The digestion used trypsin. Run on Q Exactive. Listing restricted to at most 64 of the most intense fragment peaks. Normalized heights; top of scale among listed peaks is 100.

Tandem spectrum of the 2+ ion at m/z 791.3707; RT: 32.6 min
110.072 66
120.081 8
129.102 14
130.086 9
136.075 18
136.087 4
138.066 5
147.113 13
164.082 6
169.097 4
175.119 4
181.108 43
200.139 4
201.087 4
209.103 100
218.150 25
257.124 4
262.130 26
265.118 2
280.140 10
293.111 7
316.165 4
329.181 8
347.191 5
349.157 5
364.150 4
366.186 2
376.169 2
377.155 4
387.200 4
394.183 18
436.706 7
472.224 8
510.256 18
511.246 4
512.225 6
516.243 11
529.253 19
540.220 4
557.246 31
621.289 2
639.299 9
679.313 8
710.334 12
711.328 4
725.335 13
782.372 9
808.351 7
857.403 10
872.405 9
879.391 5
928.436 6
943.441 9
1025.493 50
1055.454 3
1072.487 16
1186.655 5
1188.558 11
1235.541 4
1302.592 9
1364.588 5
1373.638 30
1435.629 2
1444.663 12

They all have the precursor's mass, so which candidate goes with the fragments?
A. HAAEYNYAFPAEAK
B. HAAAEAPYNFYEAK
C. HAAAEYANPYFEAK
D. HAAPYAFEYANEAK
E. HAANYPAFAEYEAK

E = HAANYPAFAEYEAK. b and y ions matched: 11 for A, 14 for B, 11 for C, 11 for D and 26 for E.

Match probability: 99%
Identified fragments:
- 110.072: imm(H)
- 120.081: imm(F)
- 129.102: y1-18
- 130.086: y1-17
- 136.075: imm(Y)
- 147.113: y1
- 169.097: int(PA)
- 181.108: a2
- 200.139: y2-18
- 201.087: int(AE)
- 209.103: b2
- 218.150: y2
- 257.124: int(AAN)
- 262.130: b3-18
- 265.118: int(EY-28)
- 280.140: b3
- 293.111: int(EY)
- 316.165: int(PAF)
- 329.181: y3-18
- 347.191: y3
- 364.150: int(AEY)
- 366.186: a4
- 376.169: b4-18
- 377.155: b4-17
- 387.200: int(PAFA)
- 394.183: b4
- 436.706: b8^2+
- 472.224: b9^2+
- 510.256: y4
- 516.243: int(PAFAE)
- 529.253: a5
- 540.220: b5-17
- 557.246: b5
- 621.289: y5-18
- 639.299: y5
- 710.334: y6
- 725.335: b7
- 782.372: parent-18^2+
- 857.403: y7
- 872.405: b8
- 928.436: y8
- 943.441: b9
- 1025.493: y9
- 1055.454: b10-17
- 1072.487: b10
- 1188.558: y10
- 1235.541: b11
- 1302.592: y11
- 1364.588: b12
- 1373.638: y12
- 1435.629: b13
- 1444.663: y13